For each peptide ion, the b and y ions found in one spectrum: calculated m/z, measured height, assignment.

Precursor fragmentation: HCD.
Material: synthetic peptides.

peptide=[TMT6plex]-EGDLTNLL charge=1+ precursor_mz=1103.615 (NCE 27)
359.21	25	b1
416.23	6	b2
531.26	90	b3
644.35	39	b4
745.39	47	b5
859.44	70	b6
972.52	100	b7

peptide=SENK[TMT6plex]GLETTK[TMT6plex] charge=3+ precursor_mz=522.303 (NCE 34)
217.08	21	b2
239.17	7	y2^2+
289.69	5	y3^2+
344.70	7	b4^2+
373.21	5	b5^2+
376.28	40	y1
429.75	12	b6^2+
477.32	55	y2
578.37	100	y3
617.89	17	y7^2+
674.91	24	y8^2+
688.38	14	b4
707.41	100	y4
745.40	21	b5
820.50	7	y5
858.49	10	b6
877.52	17	y6
987.53	5	b7

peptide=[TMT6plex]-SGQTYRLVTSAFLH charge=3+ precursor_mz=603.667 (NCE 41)
156.08	100	y1
269.16	8	y2
317.20	2	b1
374.22	1	b2
416.23	1	y3
461.75	5	b6^2+
502.28	4	b3
518.29	3	b7^2+
567.83	3	b8^2+
618.35	4	b9^2+
661.87	25	b10^2+
697.39	27	b11^2+
766.39	2	b5
770.92	12	b12^2+
1322.73	1	b10

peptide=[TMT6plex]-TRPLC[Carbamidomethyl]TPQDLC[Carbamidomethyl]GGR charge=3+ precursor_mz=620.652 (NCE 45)
175.12	53	y1
232.14	8	y2
244.16	9	b2^2+
289.16	21	y3
292.69	2	b3^2+
331.22	15	b1
349.23	8	b4^2+
429.25	11	b5^2+
449.19	24	y4
451.71	3	y8^2+
479.77	26	b6^2+
487.32	8	b2
528.30	3	b7^2+
562.28	100	y5
592.33	15	b8^2+
649.84	66	b9^2+
677.30	33	y6
697.46	4	b4
706.38	2	b10^2+
786.40	2	b11^2+
805.36	22	y7
857.49	2	b5
902.41	60	y8
958.53	7	b6
1003.46	8	y9
1163.49	9	y10
1276.58	2	y11
1298.67	7	b9
1373.63	9	y12